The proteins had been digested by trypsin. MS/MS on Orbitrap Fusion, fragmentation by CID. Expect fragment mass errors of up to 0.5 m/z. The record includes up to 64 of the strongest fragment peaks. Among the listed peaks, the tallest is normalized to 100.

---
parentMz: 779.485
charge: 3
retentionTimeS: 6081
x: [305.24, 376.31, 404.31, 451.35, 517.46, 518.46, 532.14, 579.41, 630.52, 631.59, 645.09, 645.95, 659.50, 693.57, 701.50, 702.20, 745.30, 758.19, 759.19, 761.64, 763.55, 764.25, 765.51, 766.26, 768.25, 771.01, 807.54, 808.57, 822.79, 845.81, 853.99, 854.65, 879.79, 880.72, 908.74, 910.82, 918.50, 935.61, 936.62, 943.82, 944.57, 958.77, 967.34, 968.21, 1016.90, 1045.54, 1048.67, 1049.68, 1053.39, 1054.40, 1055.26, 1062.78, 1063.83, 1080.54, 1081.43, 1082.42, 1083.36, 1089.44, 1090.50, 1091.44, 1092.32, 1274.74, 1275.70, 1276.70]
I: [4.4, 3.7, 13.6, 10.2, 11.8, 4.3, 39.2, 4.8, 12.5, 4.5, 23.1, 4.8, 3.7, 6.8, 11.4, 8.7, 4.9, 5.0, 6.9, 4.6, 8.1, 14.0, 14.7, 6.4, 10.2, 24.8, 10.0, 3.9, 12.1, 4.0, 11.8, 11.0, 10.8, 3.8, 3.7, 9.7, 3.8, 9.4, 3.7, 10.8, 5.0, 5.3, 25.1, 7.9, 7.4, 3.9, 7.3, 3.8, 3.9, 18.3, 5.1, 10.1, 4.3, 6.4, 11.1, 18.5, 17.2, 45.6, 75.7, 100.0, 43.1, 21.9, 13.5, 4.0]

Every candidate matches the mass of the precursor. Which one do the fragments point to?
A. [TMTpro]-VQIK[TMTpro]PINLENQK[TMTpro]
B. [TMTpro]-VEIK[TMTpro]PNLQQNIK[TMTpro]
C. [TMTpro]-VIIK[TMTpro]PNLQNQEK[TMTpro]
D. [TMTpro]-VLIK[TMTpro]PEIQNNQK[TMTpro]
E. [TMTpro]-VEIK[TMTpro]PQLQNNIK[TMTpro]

(D)
b and y ion matches: 15 for A, 9 for B, 15 for C, 21 for D and 7 for E.

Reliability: 99%
Fragment assignments:
532.14  b4²⁺
967.34  y11²⁺
645.09  b6²⁺
1274.74  y8
765.51  b8²⁺
404.31  b1
1275.70  y8 13C
630.52  b3
822.79  b9²⁺
853.99  y9²⁺
517.46  b2
701.50  b7²⁺
879.79  b10²⁺
943.82  b11²⁺
451.35  y1
1062.78  b4
807.54  y4
910.82  y10²⁺
935.61  y5
1048.67  y6
693.57  y3
579.41  y2
631.59  b3 13C
518.46  b2 13C
1063.83  b4 13C
808.57  y4 13C
918.50  y5-NH3
1049.68  y6 13C
936.62  y5 13C
376.31  a1